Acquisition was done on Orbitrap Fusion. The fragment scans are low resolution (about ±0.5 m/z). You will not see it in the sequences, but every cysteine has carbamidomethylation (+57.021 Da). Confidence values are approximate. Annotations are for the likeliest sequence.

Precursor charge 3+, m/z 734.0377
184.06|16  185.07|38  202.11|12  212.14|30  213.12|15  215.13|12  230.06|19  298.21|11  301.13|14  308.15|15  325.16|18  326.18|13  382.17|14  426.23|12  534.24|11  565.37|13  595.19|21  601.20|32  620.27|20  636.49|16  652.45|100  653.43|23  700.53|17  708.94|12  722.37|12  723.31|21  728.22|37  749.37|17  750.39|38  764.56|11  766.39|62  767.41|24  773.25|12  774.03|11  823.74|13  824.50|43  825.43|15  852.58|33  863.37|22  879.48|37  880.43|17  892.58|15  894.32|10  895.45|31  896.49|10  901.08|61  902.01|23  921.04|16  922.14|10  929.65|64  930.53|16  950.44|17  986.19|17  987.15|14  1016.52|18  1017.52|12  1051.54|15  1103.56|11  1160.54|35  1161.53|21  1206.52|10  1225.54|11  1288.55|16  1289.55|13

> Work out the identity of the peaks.
185.07 is y1, 298.21 is y2, 426.23 is y3, 766.39 is y6, 879.48 is y7, 1016.52 is y8, 1103.56 is y9, 1160.54 is y10, 1288.55 is y11, 773.25 is y13²⁺, 852.58 is y15²⁺, 901.08 is y16²⁺, 601.20 is y16³⁺, 929.65 is y17²⁺, 620.27 is y17³⁺, 986.19 is y18²⁺, 230.06 is b2, 749.37 is y6-NH3, 325.16 is b3-H2O, 382.17 is b4-H2O, 894.32 is b9-H2O, 202.11 is a2, 652.45 is y5 or b13-H2O²⁺, 708.94 is y12²⁺ or b14-H2O²⁺, 823.74 is y14²⁺ or b16²⁺, 728.22 is parent-H2O³⁺, 767.41 is y6 iso1, 880.43 is y7 iso1, 1017.52 is y8 iso1, 1161.53 is y10 iso1, 1289.55 is y11 iso1

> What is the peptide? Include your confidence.
QTLGPGTEQQGSHLNPEQLR[Label:13C(6)15N(4)] (confidence 99%)

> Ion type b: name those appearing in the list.
b2.

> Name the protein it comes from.
Alanine--tRNA ligase, mitochondrial (AARS2, Q5JTZ9), residues 644 to 663.

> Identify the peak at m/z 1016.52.
The peak at m/z 1016.52 comes from y8, that is, the last 8 residues (HLNPEQLR), charge 1+.

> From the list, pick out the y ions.
y1, y2, y3, y6, y7, y8, y9, y10, y11, y13, y15, y16, y17 and y18.